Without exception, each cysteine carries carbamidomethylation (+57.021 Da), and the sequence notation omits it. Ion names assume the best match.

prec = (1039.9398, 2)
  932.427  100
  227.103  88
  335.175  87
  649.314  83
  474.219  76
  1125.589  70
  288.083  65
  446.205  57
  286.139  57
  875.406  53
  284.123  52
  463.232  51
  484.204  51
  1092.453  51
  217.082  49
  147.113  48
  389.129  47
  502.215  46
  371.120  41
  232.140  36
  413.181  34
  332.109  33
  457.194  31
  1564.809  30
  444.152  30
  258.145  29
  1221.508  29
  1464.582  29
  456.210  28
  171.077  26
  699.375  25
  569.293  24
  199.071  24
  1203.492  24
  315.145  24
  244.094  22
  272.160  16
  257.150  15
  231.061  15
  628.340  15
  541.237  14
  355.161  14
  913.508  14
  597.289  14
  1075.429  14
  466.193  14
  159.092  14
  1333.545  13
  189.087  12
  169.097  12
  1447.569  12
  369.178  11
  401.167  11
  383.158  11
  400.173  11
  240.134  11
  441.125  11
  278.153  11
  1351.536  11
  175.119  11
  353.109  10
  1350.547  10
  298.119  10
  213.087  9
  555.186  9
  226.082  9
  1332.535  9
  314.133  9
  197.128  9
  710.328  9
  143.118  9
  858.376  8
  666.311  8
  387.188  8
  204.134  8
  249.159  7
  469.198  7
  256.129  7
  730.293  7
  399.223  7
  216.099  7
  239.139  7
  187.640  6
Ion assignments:
147.11 y1
159.09 imm. W
189.09 a2
199.07 b2-H2O
216.10 int NE-CO
217.08 b2
226.08 int NE-H2O
227.10 int PE
231.06 int DD
244.09 int NE
278.15 y2
284.12 int GPE
286.14 int DGL
288.08 int DDG
315.15 int WQ
332.11 b3
335.18 y3
371.12 b4-H2O
389.13 b4
399.22 int DGLL
401.17 int DDGL
413.18 int PEW
444.15 int ECGP
446.21 y4-NH3
463.23 y4
474.22 a5
484.20 b5-H2O
502.22 b5
541.24 int PEWQ
597.29 b6-H2O
649.31 y5
858.38 b8
875.41 y7
932.43 y8
1075.43 y9-NH3
1092.45 y9
1203.49 y10-H2O
1221.51 y10
1332.54 y11-H2O
1333.55 y11-H2O 13C
1350.55 y11
1447.57 y12-NH3
1464.58 y12
Rank 1: TDDGLLNEECGPEWQGMK
How sure: almost certain
PTMs: only the fixed ones
Elemental formula: C86H131N23O33S2
Precursor mass error: -3.4 ppm
Backbone bonds with an ion: 15 of 17
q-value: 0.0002
Measured neutral mass: 2077.865 Da

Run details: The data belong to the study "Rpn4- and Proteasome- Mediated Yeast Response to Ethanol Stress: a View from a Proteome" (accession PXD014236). Biological source: Saccharomyces cerevisiae. Digest: trypsin. Run on Q Exactive HF.